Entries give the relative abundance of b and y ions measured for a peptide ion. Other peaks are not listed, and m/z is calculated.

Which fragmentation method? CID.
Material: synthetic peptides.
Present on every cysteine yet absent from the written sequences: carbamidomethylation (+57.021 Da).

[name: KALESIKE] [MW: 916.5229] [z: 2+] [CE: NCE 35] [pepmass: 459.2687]
Mass,Rel. Int.,assignment
148.060,186,y1
200.139,47,b2
276.155,302,y2
313.223,70,b3
385.742,93,b7++
389.239,47,y3
395.221,256,y7++
442.266,233,b4
476.271,186,y4
529.298,47,b5
605.314,140,y5
642.382,1000,b6
718.398,372,y6
770.477,535,b7
789.435,698,y7

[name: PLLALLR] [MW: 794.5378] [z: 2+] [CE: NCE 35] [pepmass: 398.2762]
Mass,Rel. Int.,assignment
175.119,30,y1
211.144,360,b2
288.203,40,y2
324.228,150,b3
472.324,320,y4
508.349,20,b5
585.408,1000,y5
621.433,10,b6
698.492,110,y6

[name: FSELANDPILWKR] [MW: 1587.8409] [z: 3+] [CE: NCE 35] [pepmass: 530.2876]
Mass,Rel. Int.,assignment
175.119,70,y1
235.108,230,b2
245.150,20,y3++
301.692,30,y4++
303.214,10,y2
358.234,20,y5++
364.150,80,b3
406.761,20,y6++
464.274,1000,y7++
477.234,160,b4
489.293,50,y3
521.296,330,y8++
548.271,70,b5
556.814,300,y9++
602.377,40,y4
613.356,340,y10++
662.314,20,b6
677.878,820,y11++
707.872,30,b12++
715.461,20,y5
721.394,280,y12++
777.341,10,b7
812.514,10,y6
874.394,200,b8
927.541,30,y7
987.478,40,b9
1041.584,20,y8

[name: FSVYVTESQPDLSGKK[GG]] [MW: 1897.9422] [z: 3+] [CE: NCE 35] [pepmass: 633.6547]
Mass,Rel. Int.,assignment
235.108,90,b2
261.156,50,y1
323.698,20,y5++
334.176,40,b3
389.251,20,y2
429.738,1000,y7++
446.272,250,y3
493.767,40,y8++
497.239,70,b4
533.304,310,y4
537.283,120,y9++
596.308,380,b5
601.804,260,y10++
646.388,140,y5
652.328,390,y11++
697.356,80,b6
701.862,260,y12++
761.415,70,y6
783.394,990,y13++
819.904,30,b15++
826.398,80,b7
832.928,510,y14++
858.468,630,y7
876.444,210,y15++
913.430,20,b8
1041.489,140,b9
1073.559,10,y9
1253.568,30,b11

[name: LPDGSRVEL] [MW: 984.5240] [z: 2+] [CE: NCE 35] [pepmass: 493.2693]
Mass,Rel. Int.,assignment
211.144,30,b2
326.171,20,b3
427.722,190,b8++
436.727,1000,y8++
470.225,40,b5
603.346,10,y5
660.367,60,y6
725.394,30,b7
775.394,150,y7
854.437,30,b8
872.447,60,y8

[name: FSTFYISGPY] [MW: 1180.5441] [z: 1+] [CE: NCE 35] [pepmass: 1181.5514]
Mass,Rel. Int.,assignment
336.155,32,y3
423.187,65,y4
483.224,21,b4
536.271,290,y5
646.287,172,b5
699.335,365,y6
759.371,559,b6
846.403,419,y7
903.425,1000,b8
947.451,108,y8
1000.477,237,b9